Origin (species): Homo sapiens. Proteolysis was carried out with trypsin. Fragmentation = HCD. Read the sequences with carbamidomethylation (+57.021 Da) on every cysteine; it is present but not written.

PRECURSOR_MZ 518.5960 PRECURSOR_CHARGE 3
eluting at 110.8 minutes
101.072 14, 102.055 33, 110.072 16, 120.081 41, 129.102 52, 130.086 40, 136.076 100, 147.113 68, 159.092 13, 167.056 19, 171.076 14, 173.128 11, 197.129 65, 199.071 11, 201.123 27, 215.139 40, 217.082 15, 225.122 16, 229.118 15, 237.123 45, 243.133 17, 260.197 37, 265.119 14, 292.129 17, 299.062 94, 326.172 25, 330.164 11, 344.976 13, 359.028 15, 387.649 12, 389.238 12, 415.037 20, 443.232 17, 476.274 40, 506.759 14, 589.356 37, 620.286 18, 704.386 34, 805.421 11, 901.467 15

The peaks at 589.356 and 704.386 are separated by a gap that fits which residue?
The match is aspartate (D): gap 115.030, residue mass 115.027.

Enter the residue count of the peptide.
13 amino acid residues.

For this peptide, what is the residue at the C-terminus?
That is lysine (K).

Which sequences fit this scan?
ELTYQNTDLSEIK
Reliability: 99%

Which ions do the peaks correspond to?
y(1) +K = 147.113 | y(2) +I = 260.197 | y(3) +E = 389.238 | y(4) +S = 476.274 | y(5) +L = 589.356 | y(6) +D = 704.386 | y(7) +T = 805.421 | b(2) +EL = 243.133 | y(1)-H2O = 129.102 | y(1)-NH3 = 130.086 | y(8)-H2O = 901.467 | b(2)-H2O = 225.122 | b(3)-H2O = 326.172 | a(1) = 102.055 | a(2) = 215.139 | internal LS-CO = 173.128 | internal TD-H2O = 199.071 | internal LS = 201.123 | internal TD = 217.082 | internal DL = 229.118 | internal TY-CO = 237.123 | internal TY = 265.119 | internal YQ = 292.129 | internal TDL = 330.164 | Imm-Q = 101.072 | Imm-Y = 136.076

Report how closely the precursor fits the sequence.
Calculated m/z 518.5946 implies an error of +2.6 ppm.

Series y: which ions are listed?
y1, y2, y3, y4, y5, y6 and y7.

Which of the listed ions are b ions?
b2.